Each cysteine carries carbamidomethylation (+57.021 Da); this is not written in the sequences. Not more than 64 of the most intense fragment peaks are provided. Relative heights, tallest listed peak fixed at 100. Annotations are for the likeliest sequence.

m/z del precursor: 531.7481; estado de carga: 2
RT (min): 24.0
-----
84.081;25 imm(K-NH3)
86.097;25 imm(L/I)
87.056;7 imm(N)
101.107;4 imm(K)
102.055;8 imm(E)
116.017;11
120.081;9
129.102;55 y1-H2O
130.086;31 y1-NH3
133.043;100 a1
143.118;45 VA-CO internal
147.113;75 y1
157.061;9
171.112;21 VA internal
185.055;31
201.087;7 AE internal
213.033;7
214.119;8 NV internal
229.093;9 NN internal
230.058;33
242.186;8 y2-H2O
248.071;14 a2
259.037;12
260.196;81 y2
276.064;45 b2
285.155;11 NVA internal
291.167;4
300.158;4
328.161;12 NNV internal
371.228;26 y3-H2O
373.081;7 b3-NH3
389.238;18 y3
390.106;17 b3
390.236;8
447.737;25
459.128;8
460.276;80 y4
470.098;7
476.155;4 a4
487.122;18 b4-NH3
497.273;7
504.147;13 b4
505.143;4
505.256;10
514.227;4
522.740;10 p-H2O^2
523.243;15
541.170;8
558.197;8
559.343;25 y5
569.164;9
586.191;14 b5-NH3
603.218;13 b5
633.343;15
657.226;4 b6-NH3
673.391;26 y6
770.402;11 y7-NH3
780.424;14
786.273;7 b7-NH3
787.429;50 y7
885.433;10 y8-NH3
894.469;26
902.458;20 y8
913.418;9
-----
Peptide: CDNNVAELK (confidence 99%)
Mods: only the fixed ones; Calculated mass: 1061.4812 Da; Intensity explained: 77%; Bonds covered: 8 of 8; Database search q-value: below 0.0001; Neutral mass: 1061.482 Da

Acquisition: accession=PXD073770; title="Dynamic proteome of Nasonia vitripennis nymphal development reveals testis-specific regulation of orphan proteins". Sample organism: Nasonia vitripennis. Proteins were cut into peptides with trypsin. The instrument was Q Exactive HF.